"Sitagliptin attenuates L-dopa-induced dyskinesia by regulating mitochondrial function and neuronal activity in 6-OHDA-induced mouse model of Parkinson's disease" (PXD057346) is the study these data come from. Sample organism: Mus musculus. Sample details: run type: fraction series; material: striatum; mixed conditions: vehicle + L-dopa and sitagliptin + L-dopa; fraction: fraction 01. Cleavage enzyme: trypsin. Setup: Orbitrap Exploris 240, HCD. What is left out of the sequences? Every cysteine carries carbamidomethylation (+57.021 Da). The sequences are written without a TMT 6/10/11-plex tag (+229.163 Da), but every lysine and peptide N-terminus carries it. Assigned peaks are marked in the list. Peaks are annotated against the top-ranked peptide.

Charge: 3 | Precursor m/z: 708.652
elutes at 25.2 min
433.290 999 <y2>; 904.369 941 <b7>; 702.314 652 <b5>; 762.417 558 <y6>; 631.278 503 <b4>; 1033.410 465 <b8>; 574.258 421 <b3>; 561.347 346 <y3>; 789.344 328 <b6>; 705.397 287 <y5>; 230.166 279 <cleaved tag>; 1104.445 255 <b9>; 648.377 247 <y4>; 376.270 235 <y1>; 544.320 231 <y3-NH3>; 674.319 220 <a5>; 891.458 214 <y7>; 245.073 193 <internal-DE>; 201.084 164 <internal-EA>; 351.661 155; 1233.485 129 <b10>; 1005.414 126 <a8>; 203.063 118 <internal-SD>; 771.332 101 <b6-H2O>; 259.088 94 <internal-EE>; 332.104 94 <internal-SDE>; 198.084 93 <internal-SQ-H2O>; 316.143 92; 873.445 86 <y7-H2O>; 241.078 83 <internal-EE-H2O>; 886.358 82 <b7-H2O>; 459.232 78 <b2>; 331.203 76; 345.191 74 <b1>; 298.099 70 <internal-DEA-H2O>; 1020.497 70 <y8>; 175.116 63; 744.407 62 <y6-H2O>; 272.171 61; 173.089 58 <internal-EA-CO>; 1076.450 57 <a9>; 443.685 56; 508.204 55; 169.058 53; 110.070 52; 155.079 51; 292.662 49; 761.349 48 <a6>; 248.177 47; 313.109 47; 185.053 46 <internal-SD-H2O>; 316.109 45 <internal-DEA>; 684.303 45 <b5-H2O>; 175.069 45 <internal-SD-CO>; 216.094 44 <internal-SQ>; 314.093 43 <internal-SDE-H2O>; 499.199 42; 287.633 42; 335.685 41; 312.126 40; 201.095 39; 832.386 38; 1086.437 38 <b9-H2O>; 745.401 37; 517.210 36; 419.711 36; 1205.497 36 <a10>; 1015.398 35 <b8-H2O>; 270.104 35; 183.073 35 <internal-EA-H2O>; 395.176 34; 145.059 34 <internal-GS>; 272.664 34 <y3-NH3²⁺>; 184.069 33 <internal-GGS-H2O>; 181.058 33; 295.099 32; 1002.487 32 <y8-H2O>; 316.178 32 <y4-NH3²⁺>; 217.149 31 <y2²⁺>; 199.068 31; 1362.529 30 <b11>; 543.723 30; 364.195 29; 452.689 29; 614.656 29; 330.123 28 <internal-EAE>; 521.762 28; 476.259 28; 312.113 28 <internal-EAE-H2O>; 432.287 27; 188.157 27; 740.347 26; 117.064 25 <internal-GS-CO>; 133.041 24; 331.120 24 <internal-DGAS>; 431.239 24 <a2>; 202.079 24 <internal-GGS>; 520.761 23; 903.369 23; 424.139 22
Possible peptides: {"DNDGASDEAEEGGSQGK": "high"}
Backbone bonds with an ion: 16 of 16
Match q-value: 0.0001
Protein: Protein phosphatase 1B (Ppm1b, Q99NF7)
Residues: 375-391
Species: Mus musculus
Measured neutral mass: 2122.934 Da